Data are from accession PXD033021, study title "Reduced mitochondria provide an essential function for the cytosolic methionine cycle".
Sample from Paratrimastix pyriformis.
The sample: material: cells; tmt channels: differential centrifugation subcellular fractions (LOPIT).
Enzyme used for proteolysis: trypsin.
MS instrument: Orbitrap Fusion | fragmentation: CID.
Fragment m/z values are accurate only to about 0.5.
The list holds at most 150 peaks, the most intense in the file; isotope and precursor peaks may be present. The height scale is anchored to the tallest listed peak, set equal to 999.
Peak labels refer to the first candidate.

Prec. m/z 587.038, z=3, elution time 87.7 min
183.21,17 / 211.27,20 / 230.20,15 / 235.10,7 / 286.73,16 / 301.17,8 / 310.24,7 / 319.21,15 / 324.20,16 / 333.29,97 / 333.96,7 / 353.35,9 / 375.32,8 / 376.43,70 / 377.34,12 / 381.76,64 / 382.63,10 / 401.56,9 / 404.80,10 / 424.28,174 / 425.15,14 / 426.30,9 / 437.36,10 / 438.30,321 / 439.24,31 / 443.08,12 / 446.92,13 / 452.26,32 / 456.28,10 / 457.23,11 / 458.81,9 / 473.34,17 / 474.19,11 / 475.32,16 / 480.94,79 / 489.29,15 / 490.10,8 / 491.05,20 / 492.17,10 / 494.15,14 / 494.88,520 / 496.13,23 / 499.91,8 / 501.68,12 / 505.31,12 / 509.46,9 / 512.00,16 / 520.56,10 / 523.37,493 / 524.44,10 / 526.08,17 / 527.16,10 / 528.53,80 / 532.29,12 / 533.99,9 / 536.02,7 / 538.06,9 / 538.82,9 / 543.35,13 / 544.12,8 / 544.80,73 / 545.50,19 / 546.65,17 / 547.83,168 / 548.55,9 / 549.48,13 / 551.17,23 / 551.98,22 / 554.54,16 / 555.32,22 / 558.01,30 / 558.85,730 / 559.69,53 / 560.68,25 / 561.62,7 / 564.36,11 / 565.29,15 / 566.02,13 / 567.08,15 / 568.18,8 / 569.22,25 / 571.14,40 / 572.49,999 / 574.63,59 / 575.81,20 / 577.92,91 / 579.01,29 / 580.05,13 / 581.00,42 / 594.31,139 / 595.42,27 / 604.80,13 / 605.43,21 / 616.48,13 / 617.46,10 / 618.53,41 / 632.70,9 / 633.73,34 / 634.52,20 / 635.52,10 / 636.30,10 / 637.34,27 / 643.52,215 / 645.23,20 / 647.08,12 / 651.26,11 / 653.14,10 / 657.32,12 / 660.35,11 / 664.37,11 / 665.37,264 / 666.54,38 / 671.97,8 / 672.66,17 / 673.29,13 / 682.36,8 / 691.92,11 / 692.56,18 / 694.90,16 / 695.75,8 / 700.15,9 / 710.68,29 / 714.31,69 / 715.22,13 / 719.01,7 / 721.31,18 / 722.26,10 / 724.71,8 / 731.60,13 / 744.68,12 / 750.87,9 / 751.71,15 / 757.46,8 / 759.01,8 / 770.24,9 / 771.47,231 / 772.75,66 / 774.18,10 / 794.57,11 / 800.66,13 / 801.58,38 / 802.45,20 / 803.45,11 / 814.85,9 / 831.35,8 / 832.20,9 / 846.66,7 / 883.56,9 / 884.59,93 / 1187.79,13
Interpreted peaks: 333.29 (b5++) | 376.43 (y1+) | 377.34 (y1+ isotope) | 381.76 (b6++) | 438.30 (b7++) | 494.88 (b8++) | 523.37 (b9++) | 528.53 (b4+) | 547.83 (y9++) | 555.32 (y3-NH3+) | 558.85 (b10++) | 572.49 (y3+) | 594.31 (b11++) | 643.52 (y4+) | 665.37 (b5+) | 666.54 (b5+ isotope) | 771.47 (y6+) | 884.59 (y7+)
Candidates:
1) [TMT6plex]-GGLAHPLLGAAPVK[TMT6plex], 99%
Elemental formula: C76[13C]8H141N19[15N]2O19; Share of listed intensity explained: 65%; Bond coverage: 9 of 13; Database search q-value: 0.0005